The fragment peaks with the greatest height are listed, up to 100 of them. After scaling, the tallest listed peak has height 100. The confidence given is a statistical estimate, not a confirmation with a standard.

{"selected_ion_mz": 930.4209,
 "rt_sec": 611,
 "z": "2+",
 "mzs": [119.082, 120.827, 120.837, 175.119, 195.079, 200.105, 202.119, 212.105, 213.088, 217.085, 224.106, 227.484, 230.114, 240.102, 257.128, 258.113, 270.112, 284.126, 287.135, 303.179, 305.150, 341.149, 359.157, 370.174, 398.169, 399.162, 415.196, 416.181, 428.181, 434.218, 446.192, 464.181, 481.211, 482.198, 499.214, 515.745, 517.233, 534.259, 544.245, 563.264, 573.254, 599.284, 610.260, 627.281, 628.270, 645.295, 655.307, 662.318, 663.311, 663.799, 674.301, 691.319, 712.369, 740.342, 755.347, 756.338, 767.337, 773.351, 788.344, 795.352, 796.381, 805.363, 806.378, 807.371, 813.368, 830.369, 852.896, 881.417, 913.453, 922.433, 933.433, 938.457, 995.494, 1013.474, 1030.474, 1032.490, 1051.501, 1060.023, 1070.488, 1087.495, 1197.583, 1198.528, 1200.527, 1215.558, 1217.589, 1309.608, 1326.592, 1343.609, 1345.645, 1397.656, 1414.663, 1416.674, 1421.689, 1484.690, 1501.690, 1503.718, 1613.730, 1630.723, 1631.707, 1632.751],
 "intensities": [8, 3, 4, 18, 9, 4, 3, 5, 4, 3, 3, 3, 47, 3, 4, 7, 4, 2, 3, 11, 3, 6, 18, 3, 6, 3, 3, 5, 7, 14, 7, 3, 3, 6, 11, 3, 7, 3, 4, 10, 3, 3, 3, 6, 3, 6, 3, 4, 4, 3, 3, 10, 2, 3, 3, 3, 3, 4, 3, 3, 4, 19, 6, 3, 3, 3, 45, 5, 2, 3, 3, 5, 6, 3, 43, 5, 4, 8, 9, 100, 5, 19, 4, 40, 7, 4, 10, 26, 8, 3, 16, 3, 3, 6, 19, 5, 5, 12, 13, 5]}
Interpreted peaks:
mz,ion
175.119,y(1)
303.179,y(2)
434.218,y(3)
563.264,y(4)
691.319,y(5)
805.363,y(6)
933.433,y(7)
1030.474,y(8)
515.745,y(8) 2+
1087.495,y(9)
544.245,y(9) 2+
1215.558,y(10)
1343.609,y(11)
1414.663,y(12)
1501.690,y(13)
1630.723,y(14)
230.114,b(2)
359.157,b(3)
446.192,b(4)
517.233,b(5)
645.295,b(6)
773.351,b(7)
830.369,b(8)
674.301,y(5)-NH3
788.344,y(6)-NH3
1070.488,y(9)-NH3
1198.528,y(10)-NH3
599.284,y(10)-H2O 2+
1326.592,y(11)-NH3
663.311,y(11)-H2O 2+
663.799,y(11)-NH3 2+
212.105,b(2)-H2O
213.088,b(2)-NH3
341.149,b(3)-H2O
428.181,b(4)-H2O
499.214,b(5)-H2O
627.281,b(6)-H2O
628.270,b(6)-NH3
202.119,a(2)
200.105,int. AQ
257.128,int. QQ
287.135,int. SAQ
415.196,int. SAQQ
416.181,int. QESA
Best candidate: TQESAQQGPQNQEMQR (prob. 99%)
Monoisotopic mass: 1858.8228 Da
Mass error: +2.4 ppm
Intensity explained: 67%
Bond coverage: 14 of 15
Residues the ladder does not order: T1-Q2

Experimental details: Biological source: Bos taurus. Proteolytic enzyme: trypsin. Fragmentation was carried out by HCD, with Q Exactive HF as the instrument.